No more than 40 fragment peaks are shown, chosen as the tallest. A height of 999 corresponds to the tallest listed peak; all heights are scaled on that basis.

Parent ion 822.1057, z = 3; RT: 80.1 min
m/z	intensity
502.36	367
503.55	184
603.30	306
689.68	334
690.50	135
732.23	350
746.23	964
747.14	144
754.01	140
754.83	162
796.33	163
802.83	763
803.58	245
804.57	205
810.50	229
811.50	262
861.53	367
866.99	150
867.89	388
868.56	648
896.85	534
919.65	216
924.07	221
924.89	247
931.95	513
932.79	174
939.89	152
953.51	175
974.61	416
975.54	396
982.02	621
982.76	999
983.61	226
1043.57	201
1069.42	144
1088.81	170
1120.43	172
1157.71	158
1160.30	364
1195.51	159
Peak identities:
* 502.36 = y4
* 603.30 = y5
* 689.68 = b11²⁺
* 732.23 = y6
* 746.23 = b12²⁺
* 802.83 = b13²⁺
* 861.53 = y7
* 866.99 = b14²⁺
* 931.95 = b15²⁺
* 974.61 = y8
* 982.02 = b16²⁺
Candidate sequences: {"IC[Propionamide]KPLHELIMQLLEETPEEK": "35%", "something unlisted": "65%"}

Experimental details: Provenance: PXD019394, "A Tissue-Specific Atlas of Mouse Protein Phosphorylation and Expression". This one is from Mus musculus. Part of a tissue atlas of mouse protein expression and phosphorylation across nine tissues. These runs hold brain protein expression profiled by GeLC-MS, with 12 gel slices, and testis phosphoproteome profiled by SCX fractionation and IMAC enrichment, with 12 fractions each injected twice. Conditions of this sample: run type: fraction series; material: brain; extract: whole proteome, in-gel tryptic digest; fraction: 10. Protease used: trypsin. MS/MS on LTQ Orbitrap, fragmentation by CID. Fragment tolerance: 0.5 m/z.